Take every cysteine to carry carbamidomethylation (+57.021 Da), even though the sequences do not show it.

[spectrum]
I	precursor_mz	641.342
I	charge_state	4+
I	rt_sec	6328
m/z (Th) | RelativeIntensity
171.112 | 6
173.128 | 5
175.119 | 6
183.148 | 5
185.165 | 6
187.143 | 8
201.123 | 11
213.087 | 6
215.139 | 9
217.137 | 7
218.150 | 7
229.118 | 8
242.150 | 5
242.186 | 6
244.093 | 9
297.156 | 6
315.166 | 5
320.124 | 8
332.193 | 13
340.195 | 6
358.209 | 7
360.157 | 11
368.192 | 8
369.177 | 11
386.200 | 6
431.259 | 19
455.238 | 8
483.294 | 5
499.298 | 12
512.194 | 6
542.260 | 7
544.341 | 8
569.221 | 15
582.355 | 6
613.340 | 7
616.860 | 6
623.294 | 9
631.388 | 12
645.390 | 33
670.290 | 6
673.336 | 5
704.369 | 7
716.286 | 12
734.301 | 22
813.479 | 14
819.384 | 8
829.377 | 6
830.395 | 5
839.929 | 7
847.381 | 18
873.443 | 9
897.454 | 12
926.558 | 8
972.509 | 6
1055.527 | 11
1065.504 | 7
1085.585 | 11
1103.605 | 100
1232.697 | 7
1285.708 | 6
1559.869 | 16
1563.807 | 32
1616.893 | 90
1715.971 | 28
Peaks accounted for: 218.150 (y2+), 332.193 (y3+), 431.259 (y4+), 544.341 (y5+), 645.390 (y6+), 1103.605 (y10+), 1559.869 (y15+), 1616.893 (y16+), 1715.971 (y17+), 734.301 (b7+), 847.381 (b8+), 201.123 (y2-NH3+), 315.166 (y3-NH3+), 1085.585 (y10-H2O+), 512.194 (b5-H2O+), 569.221 (b6-H2O+), 716.286 (b7-H2O+), 829.377 (b8-H2O+), 819.384 (a8+), 187.143 (int(TI-CO)), 213.087 (int(PD)), 215.139 (int(TI)), 229.118 (int(DI)), 242.186 (int(LK)), 320.124 (int(DGF))
Assignment: EGDIDGFLVGGASLKPDFVTIVNAK [fairly high, 90%]
Chemical formula: C116H184N28O37
Matched intensity: 60%
Backbone bonds with an ion: 10 of 24
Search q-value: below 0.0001
Protein: Triosephosphate isomerase (g.35302, A0A1B6FCS1)
Position in protein: 222-246
Order taken from the database: E1-F7, G11-K15, P16-V19, A24-K25

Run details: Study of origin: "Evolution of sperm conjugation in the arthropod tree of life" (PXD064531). Protease for the digest: trypsin. Instrument | Orbitrap Fusion Lumos.